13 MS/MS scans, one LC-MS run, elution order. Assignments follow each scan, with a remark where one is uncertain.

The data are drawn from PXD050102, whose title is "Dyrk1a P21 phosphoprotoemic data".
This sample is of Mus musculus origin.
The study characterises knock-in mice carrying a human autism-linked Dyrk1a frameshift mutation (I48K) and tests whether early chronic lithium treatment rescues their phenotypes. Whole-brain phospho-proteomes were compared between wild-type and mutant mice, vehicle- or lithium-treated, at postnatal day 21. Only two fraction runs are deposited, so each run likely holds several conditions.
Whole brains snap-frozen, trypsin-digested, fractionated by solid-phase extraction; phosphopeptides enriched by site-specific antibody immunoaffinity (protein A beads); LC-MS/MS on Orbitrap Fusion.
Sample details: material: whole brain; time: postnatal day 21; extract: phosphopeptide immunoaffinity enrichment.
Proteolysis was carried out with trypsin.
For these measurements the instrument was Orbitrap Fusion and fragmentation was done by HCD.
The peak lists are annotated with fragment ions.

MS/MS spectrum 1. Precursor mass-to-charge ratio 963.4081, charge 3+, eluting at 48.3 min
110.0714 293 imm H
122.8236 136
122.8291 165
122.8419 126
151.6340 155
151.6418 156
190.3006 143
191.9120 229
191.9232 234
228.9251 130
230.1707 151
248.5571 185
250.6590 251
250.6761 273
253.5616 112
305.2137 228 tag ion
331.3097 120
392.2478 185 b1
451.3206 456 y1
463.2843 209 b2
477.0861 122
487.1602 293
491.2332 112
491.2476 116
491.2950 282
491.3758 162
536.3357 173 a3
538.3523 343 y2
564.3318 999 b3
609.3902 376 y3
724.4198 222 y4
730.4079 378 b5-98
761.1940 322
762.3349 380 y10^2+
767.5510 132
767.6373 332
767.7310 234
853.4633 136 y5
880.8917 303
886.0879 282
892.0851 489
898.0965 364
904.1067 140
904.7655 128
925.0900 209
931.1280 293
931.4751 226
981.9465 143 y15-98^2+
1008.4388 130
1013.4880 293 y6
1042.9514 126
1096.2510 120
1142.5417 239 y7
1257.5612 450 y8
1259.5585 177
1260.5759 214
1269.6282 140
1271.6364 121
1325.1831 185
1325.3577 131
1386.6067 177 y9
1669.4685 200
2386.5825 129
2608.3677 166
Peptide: [+304.2071]-SATPS[+79.9663]PS[+79.9663]SSVHEDEC[+57.0215]EDASK[+304.2071] (prob. 35%); [+304.2071]-SATPS[+79.9663]PSS[+79.9663]SVHEDEC[+57.0215]EDASK[+304.2071] (prob. 35%); [+304.2071]-SATPS[+79.9663]PSSS[+79.9663]VHEDEC[+57.0215]EDASK[+304.2071] (prob. 25%)
Localization is not certain.

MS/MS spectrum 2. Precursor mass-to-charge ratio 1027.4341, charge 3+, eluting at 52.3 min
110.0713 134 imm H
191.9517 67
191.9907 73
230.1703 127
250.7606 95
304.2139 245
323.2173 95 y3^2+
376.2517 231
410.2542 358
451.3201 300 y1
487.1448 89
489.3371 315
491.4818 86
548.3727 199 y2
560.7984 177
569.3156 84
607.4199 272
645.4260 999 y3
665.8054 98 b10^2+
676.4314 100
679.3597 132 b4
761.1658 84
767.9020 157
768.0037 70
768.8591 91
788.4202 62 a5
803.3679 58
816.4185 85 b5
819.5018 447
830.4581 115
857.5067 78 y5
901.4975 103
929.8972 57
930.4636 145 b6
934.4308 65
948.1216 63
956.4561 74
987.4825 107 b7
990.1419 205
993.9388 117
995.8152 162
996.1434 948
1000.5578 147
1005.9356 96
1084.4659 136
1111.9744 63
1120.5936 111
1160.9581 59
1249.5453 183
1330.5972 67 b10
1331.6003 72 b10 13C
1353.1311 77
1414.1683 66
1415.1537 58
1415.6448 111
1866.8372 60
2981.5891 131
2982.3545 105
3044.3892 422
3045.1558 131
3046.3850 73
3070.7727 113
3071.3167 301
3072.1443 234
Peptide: [+304.2071]-TGSEHNGPMDGQSGS[+79.9663]ETS[+79.9663]PDPPK[+304.2071] (prob. 25%); [+304.2071]-TGSEHNGPMDGQS[+79.9663]GSETS[+79.9663]PDPPK[+304.2071] (prob. 25%); [+304.2071]-TGSEHNGPMDGQSGSET[+79.9663]S[+79.9663]PDPPK[+304.2071] (prob. 15%); [+304.2071]-TGSEHNGPMDGQSGS[+79.9663]ET[+79.9663]SPDPPK[+304.2071] (prob. 5%); something unlisted (prob. 30%)
Localization is not certain.

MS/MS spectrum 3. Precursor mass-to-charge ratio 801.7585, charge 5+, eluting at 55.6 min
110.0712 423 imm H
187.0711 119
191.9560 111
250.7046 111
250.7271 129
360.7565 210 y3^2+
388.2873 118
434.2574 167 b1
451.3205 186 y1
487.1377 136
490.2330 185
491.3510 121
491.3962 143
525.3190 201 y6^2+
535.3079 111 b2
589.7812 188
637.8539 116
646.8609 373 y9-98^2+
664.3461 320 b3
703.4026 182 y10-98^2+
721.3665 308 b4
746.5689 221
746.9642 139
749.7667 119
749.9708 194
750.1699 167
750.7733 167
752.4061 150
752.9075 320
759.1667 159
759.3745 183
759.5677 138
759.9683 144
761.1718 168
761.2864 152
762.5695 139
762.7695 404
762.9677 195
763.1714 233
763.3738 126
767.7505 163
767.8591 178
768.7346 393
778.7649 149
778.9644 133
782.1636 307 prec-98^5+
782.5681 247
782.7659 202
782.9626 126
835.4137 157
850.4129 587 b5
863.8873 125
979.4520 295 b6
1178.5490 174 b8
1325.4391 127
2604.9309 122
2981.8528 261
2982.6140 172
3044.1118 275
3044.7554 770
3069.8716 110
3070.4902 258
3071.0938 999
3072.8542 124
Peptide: [+304.2071]-ETEGEEQAQYM[+15.9949]HVGS[+79.9663]C[+57.0215]QHLS[+79.9663]SSAEELRK[+304.2071] (prob. 25%); [+304.2071]-ETEGEEQAQYM[+15.9949]HVGS[+79.9663]C[+57.0215]QHLSS[+79.9663]SAEELRK[+304.2071] (prob. 20%); [+304.2071]-ETEGEEQAQY[+79.9663]M[+15.9949]HVGSC[+57.0215]QHLS[+79.9663]SSAEELRK[+304.2071] (prob. 15%); [+304.2071]-ETEGEEQAQYM[+15.9949]HVGS[+79.9663]C[+57.0215]QHLSSS[+79.9663]AEELRK[+304.2071] (prob. 10%); something unlisted (prob. 30%)
Localization is not certain.

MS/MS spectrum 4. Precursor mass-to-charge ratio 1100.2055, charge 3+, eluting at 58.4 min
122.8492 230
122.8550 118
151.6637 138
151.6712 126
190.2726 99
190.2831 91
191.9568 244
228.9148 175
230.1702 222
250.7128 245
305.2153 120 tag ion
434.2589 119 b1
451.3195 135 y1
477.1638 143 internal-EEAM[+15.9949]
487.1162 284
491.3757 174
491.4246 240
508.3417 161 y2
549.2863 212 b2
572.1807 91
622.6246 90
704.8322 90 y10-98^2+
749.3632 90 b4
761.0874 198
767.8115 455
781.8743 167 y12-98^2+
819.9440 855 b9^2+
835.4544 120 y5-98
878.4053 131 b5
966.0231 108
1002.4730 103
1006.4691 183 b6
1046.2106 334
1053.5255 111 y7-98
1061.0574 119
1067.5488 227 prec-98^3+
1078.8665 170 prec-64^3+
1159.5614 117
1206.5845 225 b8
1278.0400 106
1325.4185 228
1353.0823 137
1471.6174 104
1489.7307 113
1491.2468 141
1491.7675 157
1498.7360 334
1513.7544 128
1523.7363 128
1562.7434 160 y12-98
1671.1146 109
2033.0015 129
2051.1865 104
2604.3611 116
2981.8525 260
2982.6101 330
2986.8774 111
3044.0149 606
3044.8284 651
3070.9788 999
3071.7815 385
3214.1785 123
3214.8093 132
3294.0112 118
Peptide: [+304.2071]-EDAEEQTVK[+304.2071]PGPEEAM[+15.9949]S[+79.9663]EEGK[+304.2071] (prob. 99%)

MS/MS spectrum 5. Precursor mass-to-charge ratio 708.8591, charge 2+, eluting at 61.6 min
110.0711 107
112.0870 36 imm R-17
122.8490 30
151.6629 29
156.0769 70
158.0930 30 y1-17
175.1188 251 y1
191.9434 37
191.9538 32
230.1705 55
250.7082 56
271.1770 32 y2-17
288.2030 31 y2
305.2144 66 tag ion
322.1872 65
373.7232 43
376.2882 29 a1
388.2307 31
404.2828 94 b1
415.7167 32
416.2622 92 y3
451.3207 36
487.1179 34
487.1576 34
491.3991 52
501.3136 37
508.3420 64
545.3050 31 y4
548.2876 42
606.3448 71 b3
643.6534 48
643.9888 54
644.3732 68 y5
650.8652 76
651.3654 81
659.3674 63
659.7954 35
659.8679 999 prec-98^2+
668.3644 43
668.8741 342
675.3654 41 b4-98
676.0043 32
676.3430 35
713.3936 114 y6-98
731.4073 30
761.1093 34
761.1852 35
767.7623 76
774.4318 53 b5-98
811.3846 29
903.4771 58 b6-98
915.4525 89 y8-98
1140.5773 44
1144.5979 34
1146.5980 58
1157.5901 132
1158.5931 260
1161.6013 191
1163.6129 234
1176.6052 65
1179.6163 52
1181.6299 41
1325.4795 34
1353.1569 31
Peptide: [+304.2071]-VSDS[+79.9663]VEQLR (prob. 98%)

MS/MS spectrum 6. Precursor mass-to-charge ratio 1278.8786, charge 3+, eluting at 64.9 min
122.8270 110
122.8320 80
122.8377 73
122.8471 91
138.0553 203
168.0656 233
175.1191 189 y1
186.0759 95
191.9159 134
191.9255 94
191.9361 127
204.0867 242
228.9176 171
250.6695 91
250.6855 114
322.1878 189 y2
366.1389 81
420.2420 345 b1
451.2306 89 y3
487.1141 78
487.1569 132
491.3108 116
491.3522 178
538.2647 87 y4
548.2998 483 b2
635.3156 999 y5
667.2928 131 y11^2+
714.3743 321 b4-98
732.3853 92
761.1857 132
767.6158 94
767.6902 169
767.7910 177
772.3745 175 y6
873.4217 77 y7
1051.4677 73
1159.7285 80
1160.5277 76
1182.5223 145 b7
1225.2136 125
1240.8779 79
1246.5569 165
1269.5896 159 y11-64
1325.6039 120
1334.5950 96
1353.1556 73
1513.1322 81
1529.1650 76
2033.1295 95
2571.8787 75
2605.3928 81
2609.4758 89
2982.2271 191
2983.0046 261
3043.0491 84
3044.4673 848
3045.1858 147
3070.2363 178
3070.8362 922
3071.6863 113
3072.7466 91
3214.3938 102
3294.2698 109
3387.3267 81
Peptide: [+304.2071]-DQPS[+79.9663]PC[+57.0215]LSSAEDSGVEEGQGSPSEM[+15.9949]THPSEFR (prob. 70%); [+304.2071]-DQPSPC[+57.0215]LS[+79.9663]SAEDSGVEEGQGSPSEM[+15.9949]THPSEFR (prob. 5%); [+304.2071]-DQPSPC[+57.0215]LSSAEDSGVEEGQGS[+79.9663]PSEM[+15.9949]THPSEFR (prob. 5%); something unlisted (prob. 20%)
Localization is not certain.

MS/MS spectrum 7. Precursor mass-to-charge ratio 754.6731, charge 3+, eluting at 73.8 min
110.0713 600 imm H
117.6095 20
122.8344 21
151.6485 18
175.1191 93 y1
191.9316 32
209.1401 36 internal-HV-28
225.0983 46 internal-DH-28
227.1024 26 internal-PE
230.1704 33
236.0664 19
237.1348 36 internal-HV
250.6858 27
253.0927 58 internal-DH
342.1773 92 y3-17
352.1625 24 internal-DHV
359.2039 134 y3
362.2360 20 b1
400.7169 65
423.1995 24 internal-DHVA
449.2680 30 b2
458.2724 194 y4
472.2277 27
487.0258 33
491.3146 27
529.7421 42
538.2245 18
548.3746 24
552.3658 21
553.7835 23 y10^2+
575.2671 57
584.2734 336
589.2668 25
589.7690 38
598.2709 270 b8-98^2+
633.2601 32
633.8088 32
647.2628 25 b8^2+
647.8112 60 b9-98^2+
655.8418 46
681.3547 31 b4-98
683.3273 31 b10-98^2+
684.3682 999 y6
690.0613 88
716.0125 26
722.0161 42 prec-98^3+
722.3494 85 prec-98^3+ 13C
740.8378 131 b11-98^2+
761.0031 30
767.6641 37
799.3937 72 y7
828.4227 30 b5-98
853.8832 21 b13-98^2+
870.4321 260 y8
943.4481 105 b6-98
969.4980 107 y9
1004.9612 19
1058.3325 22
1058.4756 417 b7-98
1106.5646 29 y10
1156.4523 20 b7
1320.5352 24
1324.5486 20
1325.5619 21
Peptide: [+304.2071]-GSYS[+79.9663]FDDHVADPEVPSR (prob. 95%)

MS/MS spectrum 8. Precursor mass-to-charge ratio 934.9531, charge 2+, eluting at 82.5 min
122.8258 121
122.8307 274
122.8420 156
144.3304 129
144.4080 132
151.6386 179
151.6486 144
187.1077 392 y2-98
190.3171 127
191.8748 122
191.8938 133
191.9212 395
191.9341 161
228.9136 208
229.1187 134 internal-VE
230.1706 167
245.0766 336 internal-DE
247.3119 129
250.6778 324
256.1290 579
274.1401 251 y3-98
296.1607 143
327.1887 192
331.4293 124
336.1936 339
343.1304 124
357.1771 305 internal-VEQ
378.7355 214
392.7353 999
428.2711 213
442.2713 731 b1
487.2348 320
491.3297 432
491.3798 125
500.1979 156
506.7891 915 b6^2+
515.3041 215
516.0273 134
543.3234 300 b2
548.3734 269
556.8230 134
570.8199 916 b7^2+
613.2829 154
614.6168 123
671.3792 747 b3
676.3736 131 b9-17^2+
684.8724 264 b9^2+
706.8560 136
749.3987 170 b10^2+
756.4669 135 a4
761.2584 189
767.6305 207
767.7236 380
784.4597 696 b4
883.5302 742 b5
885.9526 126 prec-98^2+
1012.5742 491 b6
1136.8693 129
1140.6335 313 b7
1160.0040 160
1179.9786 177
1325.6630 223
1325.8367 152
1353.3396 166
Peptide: [+304.2071]-HTQLVEQLDESS[+79.9663]V (prob. 75%); [+304.2071]-HTQLVEQLDES[+79.9663]SV (prob. 25%)
Localization is not certain.

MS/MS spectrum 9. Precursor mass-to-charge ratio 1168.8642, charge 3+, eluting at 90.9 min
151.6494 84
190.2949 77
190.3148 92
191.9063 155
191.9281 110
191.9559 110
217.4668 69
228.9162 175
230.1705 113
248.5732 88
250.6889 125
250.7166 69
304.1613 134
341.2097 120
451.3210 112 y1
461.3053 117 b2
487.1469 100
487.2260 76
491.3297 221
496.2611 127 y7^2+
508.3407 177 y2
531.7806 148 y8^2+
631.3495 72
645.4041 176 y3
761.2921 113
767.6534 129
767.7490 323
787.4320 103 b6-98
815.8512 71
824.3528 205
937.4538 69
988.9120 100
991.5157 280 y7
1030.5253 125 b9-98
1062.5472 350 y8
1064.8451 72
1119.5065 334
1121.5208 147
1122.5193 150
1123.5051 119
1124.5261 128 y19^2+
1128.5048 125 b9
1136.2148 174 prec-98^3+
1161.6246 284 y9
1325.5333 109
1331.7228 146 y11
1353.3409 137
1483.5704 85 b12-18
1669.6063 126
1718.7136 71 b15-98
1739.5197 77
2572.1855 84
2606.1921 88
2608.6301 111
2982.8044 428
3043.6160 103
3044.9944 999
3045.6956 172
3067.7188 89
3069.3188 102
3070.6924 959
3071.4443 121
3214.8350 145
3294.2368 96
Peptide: [+304.2071]-GVGAS[+79.9663]EGGEEDEEDAEEVAVVAGSSDHGK[+304.2071] (prob. 90%)

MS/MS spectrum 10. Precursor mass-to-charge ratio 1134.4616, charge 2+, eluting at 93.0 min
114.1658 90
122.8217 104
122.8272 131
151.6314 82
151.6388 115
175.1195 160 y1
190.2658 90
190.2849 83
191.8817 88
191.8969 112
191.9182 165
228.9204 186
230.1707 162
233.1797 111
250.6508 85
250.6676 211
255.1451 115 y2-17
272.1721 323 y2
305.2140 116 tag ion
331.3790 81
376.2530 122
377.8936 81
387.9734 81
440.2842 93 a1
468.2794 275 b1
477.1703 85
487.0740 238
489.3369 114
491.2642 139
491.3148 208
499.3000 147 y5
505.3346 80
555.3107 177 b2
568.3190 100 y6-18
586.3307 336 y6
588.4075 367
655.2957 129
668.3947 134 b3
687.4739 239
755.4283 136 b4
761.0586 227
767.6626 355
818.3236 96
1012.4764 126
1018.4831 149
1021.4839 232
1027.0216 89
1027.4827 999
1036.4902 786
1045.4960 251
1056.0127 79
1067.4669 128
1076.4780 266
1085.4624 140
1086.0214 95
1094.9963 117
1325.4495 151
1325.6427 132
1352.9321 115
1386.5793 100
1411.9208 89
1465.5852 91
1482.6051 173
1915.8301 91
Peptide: [+304.2071]-YSISS[+79.9663]S[+79.9663]C[+57.0215]SSSGDSGGLPR (prob. 15%); [+304.2071]-YSISS[+79.9663]SC[+57.0215]SS[+79.9663]SGDSGGLPR (prob. 10%); [+304.2071]-YSISS[+79.9663]SC[+57.0215]S[+79.9663]SSGDSGGLPR (prob. 10%); [+304.2071]-YSISS[+79.9663]SC[+57.0215]SSS[+79.9663]GDSGGLPR (prob. 10%); something unlisted (prob. 55%)
Localization is not certain.

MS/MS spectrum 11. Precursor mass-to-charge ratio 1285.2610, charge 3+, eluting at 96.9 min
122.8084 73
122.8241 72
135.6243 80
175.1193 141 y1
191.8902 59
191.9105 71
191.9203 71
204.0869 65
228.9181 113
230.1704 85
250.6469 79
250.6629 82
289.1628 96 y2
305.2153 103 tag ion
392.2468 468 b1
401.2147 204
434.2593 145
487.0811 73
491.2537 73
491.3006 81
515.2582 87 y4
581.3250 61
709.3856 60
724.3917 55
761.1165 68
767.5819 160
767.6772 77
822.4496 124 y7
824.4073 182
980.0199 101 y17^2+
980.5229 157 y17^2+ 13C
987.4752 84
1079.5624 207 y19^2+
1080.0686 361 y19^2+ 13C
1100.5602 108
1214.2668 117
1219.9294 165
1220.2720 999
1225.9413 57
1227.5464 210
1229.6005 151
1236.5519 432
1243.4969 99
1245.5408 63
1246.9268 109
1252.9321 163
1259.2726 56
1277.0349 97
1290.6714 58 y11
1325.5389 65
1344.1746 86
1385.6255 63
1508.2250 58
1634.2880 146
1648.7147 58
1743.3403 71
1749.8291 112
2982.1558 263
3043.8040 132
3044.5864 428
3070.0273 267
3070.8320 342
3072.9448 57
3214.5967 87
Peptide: [+304.2071]-SPS[+79.9663]SES[+79.9663]EAENVDAQPQSTVRPEEIPPIPENR (prob. 35%); [+304.2071]-SPS[+79.9663]S[+79.9663]ESEAENVDAQPQSTVRPEEIPPIPENR (prob. 25%); [+304.2071]-SPSS[+79.9663]ES[+79.9663]EAENVDAQPQSTVRPEEIPPIPENR (prob. 20%); something unlisted (prob. 20%)
Localization is not certain.

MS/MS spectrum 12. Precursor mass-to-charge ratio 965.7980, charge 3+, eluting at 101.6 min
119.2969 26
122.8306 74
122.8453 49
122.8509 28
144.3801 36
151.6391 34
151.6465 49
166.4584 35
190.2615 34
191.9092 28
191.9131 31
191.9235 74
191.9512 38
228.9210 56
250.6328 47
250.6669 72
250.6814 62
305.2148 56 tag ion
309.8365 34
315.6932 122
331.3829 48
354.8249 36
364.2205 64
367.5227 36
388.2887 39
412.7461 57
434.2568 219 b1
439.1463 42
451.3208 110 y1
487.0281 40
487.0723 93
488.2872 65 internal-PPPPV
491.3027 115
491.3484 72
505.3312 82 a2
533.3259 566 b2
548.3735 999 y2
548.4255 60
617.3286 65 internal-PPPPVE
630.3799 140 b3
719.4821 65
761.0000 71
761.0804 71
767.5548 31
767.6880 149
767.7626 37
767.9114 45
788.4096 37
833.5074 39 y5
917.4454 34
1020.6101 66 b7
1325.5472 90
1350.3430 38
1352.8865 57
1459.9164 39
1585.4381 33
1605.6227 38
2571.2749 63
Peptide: [+304.2071]-EVPPPPVEES[+79.9663]EEEDDDGLPK[+304.2071] (prob. 90%)

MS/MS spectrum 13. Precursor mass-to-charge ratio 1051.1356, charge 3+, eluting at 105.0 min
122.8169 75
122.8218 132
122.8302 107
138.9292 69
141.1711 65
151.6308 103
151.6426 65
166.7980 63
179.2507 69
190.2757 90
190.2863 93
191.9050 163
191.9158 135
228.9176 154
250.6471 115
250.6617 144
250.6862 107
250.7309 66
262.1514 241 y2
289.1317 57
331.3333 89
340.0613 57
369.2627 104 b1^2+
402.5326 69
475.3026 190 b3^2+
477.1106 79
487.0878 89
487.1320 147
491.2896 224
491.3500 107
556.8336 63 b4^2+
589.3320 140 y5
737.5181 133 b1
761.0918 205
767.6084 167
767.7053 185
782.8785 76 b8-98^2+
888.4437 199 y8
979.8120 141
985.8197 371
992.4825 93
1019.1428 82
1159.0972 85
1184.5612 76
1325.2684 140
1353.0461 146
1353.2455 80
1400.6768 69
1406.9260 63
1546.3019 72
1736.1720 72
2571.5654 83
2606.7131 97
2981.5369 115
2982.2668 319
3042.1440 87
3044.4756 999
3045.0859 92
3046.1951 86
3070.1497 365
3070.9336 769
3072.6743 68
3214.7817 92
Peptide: [+304.2071]-K[+304.2071]PDYSS[+79.9663]S[+79.9663]EEELDDSPDVLDSR (prob. 30%); [+304.2071]-K[+304.2071]PDYS[+79.9663]S[+79.9663]SEEELDDSPDVLDSR (prob. 25%); [+304.2071]-K[+304.2071]PDYS[+79.9663]SS[+79.9663]EEELDDSPDVLDSR (prob. 25%); something unlisted (prob. 20%)
Localization is not certain.